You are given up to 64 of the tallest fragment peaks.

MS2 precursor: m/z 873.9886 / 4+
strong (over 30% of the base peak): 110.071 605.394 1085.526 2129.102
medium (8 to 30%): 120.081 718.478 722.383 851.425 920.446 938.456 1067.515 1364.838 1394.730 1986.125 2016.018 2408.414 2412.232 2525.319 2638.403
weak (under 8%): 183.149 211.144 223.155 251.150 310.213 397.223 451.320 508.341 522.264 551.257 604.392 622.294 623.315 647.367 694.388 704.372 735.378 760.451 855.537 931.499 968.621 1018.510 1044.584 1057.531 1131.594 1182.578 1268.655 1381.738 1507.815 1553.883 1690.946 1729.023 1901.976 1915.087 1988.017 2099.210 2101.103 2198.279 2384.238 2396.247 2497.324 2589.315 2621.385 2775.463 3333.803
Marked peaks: y3 at 605.394, b17 at 2129.102, imm H at 110.071, b7 at 1085.526, b16 at 2016.018, b21 at 2638.403, b6-18 at 920.446, b7-18 at 1067.515, b6 at 938.456, b20 at 2525.319, imm F at 120.081, b19 at 2412.232, y4 at 718.478, b4 at 722.383, y9 at 1364.838, b5 at 851.425, y15 at 1986.125, b10 at 1394.730, y19 at 2408.414, b3 at 623.315, y5 at 855.537, y14 at 1915.087, y1 at 451.320, y16 at 2099.210, PL internal at 211.144, LH internal at 251.150, b15 at 1901.976, PWLLHL internal at 760.451, y2 at 508.341, b8 at 1182.578, a19 at 2384.238, y12 at 1729.023, PL-28 internal at 183.149, a7 at 1057.531, LH-28 internal at 223.155, PLV internal at 310.213, b4-18 at 704.372, a20 at 2497.324, b11 at 1507.815, y17 at 2198.279, y6 at 968.621, b22 at 2775.463, a17 at 2101.103, IPW internal at 397.223, PWLLH internal at 647.367, a4 at 694.388, a16 at 1988.017, b21-17 at 2621.385, b2 at 522.264
Candidate sequences:
  [TMTpro]-GC[Carbamidomethyl]TVESFPLVIAGEHNIPWLLHLPGK[TMTpro] 0.99
Modifications: a TMTpro tag on the N-terminus, carbamidomethylation on C2 and a TMTpro tag on K26
Chemical formula: C150[13C]14H256N36[15N]4O41S
Share of listed intensity explained: 91%
Bond coverage: 22 of 25
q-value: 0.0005
Neutral mass: 3491.925 Da
Order not shown by the fragments: G1-C2, G13-E14, P18-W19

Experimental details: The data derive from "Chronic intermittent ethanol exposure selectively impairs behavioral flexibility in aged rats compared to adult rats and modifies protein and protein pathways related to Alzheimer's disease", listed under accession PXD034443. Sample organism: Rattus norvegicus. Sample details: material: hippocampus; time: aged (70 weeks old at start); tmt mix: ethanol gavage and water gavage rats; fraction: 5. The enzyme used for digestion was trypsin. Instrument for these spectra: Q Exactive HF.